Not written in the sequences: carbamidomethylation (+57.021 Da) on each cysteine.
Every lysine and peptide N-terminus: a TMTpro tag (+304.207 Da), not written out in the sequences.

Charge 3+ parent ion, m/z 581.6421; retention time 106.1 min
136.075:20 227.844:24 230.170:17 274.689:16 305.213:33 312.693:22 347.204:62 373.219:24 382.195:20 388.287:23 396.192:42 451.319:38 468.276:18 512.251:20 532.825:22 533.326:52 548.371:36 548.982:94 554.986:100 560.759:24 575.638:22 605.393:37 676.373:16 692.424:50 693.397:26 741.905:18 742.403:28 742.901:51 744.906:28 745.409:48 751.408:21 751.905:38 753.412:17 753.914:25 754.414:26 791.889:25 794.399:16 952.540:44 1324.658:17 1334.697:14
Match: YRS(ph)PYSGPK
Chance of being right: 0.99
Calculated mass: 1741.9050 Da
Mass error: -0.3 ppm
Share of listed intensity explained: 46%
Backbone bonds with an ion: 7 of 8
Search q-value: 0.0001
Protein match: RNA-binding protein 39 (RBM39, Q14498)
Residues: 95-103
Protein's organism: Homo sapiens
Residues the ladder does not order: P4-Y5
Matched peaks: Imm-Y 136.075, y2^2 274.689, whole tag 305.213, b2^2 312.693, b3-98^2 347.204, b3^2 396.192, y1 451.319, b1 468.276, y2 548.371, p-98^3 548.982, b6-18^2 560.759, p-18^3 575.638, y3 605.393, y4 692.424, b3-98 693.397, y6 952.540

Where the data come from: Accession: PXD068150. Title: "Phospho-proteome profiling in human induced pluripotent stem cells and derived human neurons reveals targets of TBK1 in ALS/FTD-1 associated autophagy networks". This one is from Homo sapiens. Enzyme: trypsin. The experiment used HCD for fragmentation.